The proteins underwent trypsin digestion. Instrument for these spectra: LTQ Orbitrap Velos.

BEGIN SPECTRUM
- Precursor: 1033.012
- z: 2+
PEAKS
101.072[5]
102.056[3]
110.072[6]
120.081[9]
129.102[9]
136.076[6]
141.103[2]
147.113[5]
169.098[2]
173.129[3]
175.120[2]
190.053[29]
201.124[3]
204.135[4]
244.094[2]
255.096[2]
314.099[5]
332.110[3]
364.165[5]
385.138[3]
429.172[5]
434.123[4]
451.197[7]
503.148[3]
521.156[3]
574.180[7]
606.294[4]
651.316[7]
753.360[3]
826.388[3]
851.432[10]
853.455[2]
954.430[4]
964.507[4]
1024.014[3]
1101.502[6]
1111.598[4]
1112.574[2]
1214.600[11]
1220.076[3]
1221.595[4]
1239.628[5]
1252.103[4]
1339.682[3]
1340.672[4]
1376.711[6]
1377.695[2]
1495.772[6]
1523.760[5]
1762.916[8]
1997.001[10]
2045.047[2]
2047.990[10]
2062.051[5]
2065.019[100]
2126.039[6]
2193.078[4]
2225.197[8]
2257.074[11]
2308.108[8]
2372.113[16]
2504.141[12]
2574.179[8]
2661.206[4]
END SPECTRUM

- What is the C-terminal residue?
  It is lysine (K).

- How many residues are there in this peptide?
  18 residues long.

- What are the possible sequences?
  ANQDIFHQFISLSLSC[+57.0215]GK (very high, 99%)

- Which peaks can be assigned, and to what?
  101.072: imm(Q); 110.072: imm(H); 120.081: imm(F); 129.102: y1-H2O; 147.113: y1; 204.135: y2; 364.165: y3; 429.172: b4; 451.197: y4; 651.316: y6; 826.388: b7; 851.432: y8; 954.430: b8; 964.507: y9; 1024.014: precursor-H2O++; 1101.502: b9; 1111.598: y10; 1214.600: b10; 1239.628: y11; 1376.711: y12; 1523.760: y13; 2065.019: precursor